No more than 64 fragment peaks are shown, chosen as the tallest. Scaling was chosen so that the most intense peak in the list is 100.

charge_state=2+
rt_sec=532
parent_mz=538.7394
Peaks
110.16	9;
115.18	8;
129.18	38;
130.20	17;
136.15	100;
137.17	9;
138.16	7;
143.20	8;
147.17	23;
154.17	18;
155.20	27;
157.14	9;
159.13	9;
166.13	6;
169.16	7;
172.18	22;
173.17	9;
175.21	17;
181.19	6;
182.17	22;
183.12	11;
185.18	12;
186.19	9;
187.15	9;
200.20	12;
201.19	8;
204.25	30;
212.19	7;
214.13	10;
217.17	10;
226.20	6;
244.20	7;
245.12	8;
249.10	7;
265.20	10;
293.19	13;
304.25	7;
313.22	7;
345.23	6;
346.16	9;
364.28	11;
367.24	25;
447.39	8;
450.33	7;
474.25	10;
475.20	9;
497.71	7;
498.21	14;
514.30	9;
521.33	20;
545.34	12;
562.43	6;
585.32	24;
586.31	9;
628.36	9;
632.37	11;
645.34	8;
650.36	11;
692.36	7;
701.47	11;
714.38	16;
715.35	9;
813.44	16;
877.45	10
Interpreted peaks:
129.18	y1-H2O
136.15	immonium Y
147.17	y1
172.18	a2
182.17	b2-H2O
187.15	y2-NH3
200.20	b2
204.25	y2
293.19	y5(2+)
345.23	b3-H2O
346.16	b3-NH3
367.24	y3
474.25	b4-H2O
514.30	y4
545.34	b5-H2O
585.32	y5
586.31	y5 13C
692.36	b6-H2O
714.38	y6
715.35	y6 13C
877.45	y7
Possible identities:
#1 QAYEAM[Oxidation]YGK [0.99]
Elemental formula: C47H69N11O16S | Monoisotopic mass: 1075.4644 Da | Error: -0.2 ppm | Source protein: Annexin (LOC409068, A0A7M7LS63) | Organism: Apis mellifera

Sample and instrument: Sample organism: Apis mellifera. Recorded for this sample: material: hemocytes; extract: cell-surface tryptic shaving peptides. The digest was prepared with trypsin. Instrument used: Orbitrap Exploris 240. Fragmentation used: HCD. Fragment m/z values are accurate only to about 0.5.